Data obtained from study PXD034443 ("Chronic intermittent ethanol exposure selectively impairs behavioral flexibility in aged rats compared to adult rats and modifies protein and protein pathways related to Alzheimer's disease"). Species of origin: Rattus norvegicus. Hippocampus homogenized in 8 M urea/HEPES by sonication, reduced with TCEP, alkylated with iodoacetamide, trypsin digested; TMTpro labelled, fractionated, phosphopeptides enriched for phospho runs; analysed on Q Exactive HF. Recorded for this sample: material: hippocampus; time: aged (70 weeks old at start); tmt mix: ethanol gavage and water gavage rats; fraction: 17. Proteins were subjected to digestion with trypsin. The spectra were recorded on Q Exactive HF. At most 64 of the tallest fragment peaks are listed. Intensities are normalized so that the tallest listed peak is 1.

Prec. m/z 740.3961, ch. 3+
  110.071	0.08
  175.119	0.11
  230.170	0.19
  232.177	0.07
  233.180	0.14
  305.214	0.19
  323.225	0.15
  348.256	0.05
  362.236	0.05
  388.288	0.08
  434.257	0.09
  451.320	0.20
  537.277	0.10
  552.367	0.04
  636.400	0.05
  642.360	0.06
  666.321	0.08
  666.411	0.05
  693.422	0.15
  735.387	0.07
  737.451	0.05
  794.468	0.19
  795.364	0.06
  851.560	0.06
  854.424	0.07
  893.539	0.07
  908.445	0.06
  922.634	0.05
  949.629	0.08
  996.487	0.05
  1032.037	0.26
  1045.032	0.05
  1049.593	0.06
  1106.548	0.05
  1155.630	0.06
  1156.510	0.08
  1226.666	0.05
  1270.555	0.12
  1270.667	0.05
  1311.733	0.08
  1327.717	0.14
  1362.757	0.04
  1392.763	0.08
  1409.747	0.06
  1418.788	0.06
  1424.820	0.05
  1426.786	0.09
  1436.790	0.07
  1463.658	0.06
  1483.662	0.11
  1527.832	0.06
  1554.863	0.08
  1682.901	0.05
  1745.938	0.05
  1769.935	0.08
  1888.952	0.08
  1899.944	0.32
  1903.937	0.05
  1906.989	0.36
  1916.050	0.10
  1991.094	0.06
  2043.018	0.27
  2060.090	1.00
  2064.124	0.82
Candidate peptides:
* [+304.2071]-K[+304.2071]NVNC[+57.0215]SIEESFQR [fairly high]
Share of listed intensity explained: 13% | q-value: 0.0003 | Taxon: Rattus norvegicus | Stretches of unproven order: K1-N2, V3-S6, F11-Q12
Peaks accounted for:
175.119 → y(1)+
537.277 → y(4)+
666.321 → y(5)+
795.364 → y(6)+
908.445 → y(7)+
851.560 → b(2)+
1311.733 → b(6)+
1424.820 → b(7)+
1682.901 → b(9)+
1769.935 → b(10)+
922.634 → a(3)+
305.214 → intact tag